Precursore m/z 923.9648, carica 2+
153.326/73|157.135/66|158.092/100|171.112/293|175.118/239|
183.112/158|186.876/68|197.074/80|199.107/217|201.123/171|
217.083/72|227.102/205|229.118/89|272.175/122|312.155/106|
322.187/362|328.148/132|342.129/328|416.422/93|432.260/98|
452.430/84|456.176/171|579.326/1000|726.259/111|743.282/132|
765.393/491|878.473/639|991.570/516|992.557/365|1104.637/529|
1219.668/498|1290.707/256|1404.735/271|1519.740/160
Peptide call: TPEDNADLLIADFGLSR
Match probability: 0.99
PTMs: none
Theoretical neutral mass: 1845.9109 Da
Mass error: +2.3 ppm
Explained intensity: 78%
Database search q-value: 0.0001
From protein: Calcium/calmodulin-dependent protein kinase type I (MMYC01_205722, A0A175W235)
Protein's organism: Madurella mycetomatis
Neutral mass: 1845.915 Da
Assigned peaks: y1-NH3 = 158.09; a2 = 171.11; y1 = 175.12; int(LS-H2O) = 183.11; b2 = 199.11; int(LS) = 201.12; int(PE) = 227.10; int(DL) = 229.12; b3 = 328.15; int(PED) = 342.13; y4 = 432.26; y5 = 579.33; b7-NH3 = 726.26; b7 = 743.28; y7 = 765.39; y8 = 878.47; y9 = 991.57; y10 = 1104.64; y11 = 1219.67; y12 = 1290.71; y13 = 1404.74

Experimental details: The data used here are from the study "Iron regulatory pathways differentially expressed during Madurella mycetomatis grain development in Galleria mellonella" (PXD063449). The biological material was derived from Madurella mycetomatis. Experimental condition: strain: MM55; material: mycelia; treatment: iron limitation; time: 7 days; medium: iron-deplete yeast nitrogen base with glucose and glutamine, pH 6.5; extract: SDS lysate, FASP tryptic digest. Protease used: trypsin. These are HCD spectra acquired on Q Exactive.